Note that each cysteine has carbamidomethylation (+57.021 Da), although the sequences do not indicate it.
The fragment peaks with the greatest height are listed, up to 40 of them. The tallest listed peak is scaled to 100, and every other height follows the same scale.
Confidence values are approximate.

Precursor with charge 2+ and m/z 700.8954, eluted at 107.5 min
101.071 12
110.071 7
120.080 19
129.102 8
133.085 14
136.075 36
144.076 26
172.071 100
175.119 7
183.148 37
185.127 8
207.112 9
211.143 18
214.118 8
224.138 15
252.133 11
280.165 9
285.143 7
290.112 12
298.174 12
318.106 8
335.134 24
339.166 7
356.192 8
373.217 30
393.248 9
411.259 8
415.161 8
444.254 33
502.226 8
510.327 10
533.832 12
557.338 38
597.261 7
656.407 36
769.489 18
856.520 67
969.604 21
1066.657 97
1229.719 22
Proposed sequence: [+43.0058]-QYPISLVLAPTR
ID confidence: 0.99
Precursor mass error: -4.4 ppm
Explained intensity: 83%
Cleavages seen: 10 of 11
Order taken from the database: P10-T11
Fragment matches: Imm-Q = 101.071, Imm-Y = 136.075, a(1) = 144.076, b(1) = 172.071, y(1) = 175.119, internal-PI-CO = 183.148, internal-LA = 185.127, internal-PI = 211.143, internal-PIS-H2O = 280.165, internal-PIS = 298.174, b(2)-NH3 = 318.106, b(2) = 335.134, y(3)-NH3 = 356.192, y(3) = 373.217, internal-PISL = 411.259, b(3)-NH3 = 415.161, y(4) = 444.254, internal-PISLV = 510.327, y(10)^2 = 533.832, y(5) = 557.338, y(6) = 656.407, y(7) = 769.489, y(8) = 856.520, y(9) = 969.604, y(10) = 1066.657, y(11) = 1229.719

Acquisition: The sample analysed here came from Homo sapiens. Sample details: material: cultured cells; method: SILAC triplex (light, medium, heavy), Q Exactive HCD DDA; mixed cell types: embryonic stem cells, embryonic stem cell-derived MSC, bone marrow-derived MSC; extract: chromatin-bound protein fraction; fraction: 11. Enzymatic digestion was performed using trypsin. The experiment used HCD for fragmentation.